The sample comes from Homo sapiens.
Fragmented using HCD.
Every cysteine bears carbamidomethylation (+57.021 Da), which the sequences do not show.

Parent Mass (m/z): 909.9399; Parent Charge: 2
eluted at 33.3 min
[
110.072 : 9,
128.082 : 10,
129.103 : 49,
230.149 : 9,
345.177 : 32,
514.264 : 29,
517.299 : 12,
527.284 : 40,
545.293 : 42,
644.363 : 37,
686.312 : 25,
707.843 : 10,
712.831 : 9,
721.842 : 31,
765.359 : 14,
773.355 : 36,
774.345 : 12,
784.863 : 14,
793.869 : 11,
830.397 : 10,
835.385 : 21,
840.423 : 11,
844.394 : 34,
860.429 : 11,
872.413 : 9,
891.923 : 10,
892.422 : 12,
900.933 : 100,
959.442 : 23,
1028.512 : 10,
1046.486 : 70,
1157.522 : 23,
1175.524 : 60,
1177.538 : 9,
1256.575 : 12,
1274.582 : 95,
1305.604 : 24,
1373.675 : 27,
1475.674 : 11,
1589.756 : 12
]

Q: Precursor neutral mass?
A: 1817.865 Da; that is (m/z − 1.00728) times 2.

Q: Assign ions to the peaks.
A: {"514.264": "y5+", "686.312": "y7+", "773.355": "y8+", "872.413": "y9+", "959.442": "y10+", "1046.486": "y11+", "1175.524": "y12+", "1274.582": "y13+", "1373.675": "y14+", "1589.756": "y16+", "230.149": "b2+", "345.177": "b3+", "545.293": "b5+", "644.363": "b6+", "860.429": "b8+", "1305.604": "b13+", "721.842": "b14++", "765.359": "b15++", "793.869": "b16++", "844.394": "b17++", "1157.522": "y12-H2O+", "1256.575": "y13-H2O+", "527.284": "b5-H2O+", "1028.512": "b10-H2O+", "712.831": "b14-H2O++", "784.863": "b16-H2O++", "835.385": "b17-H2O++", "517.299": "a5+", "900.933": "prec-H2O++", "110.072": "imm(H)"}

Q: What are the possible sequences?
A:
1) KTDTVVESSVSGDHSGTL, 0.99

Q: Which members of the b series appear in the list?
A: b2, b3, b5, b6, b8, b13, b14, b15, b16 and b17.

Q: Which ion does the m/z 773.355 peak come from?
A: m/z 773.355 is labelled y8+, which refers to the last 8 residues (SGDHSGTL), charge 1+.

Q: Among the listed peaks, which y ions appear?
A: y5, y7, y8, y9, y10, y11, y12, y13, y14 and y16.